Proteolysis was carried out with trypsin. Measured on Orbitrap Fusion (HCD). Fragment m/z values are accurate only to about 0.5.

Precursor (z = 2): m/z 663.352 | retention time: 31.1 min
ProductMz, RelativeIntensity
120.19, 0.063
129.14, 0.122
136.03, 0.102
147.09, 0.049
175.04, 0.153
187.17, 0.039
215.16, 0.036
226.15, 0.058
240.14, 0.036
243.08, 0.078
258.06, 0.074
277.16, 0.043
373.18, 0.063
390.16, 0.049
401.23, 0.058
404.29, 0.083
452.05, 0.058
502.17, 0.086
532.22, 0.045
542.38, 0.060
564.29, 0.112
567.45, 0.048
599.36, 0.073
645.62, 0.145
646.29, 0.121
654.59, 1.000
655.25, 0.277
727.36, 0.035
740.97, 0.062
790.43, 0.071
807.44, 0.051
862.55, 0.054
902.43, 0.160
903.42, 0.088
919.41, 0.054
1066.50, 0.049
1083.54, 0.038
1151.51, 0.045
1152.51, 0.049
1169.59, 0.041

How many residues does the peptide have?
A total of 10 residues.

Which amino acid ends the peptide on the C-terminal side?
R, arginine.

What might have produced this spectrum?
- QNFELLYSRR: 0.99

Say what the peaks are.
654.59: precursor-H2O++
655.25: precursor-NH3++
175.04: y_1+
564.29: y_4-NH3+
136.03: imm(Y)
502.17: b_4-NH3+
404.29: y_6++
243.08: b_2+
599.36: y_9++
790.43: y_6-NH3+
373.18: b_3-NH3+
120.19: imm(F)
542.38: y_8++
401.23: y_3-NH3+
226.15: b_2-NH3+
919.41: y_7-NH3+
807.44: y_6+
390.16: b_3+
1066.50: y_8-NH3+
1151.51: b_9+
1083.54: y_8+
215.16: a_2+
727.36: b_6-H2O+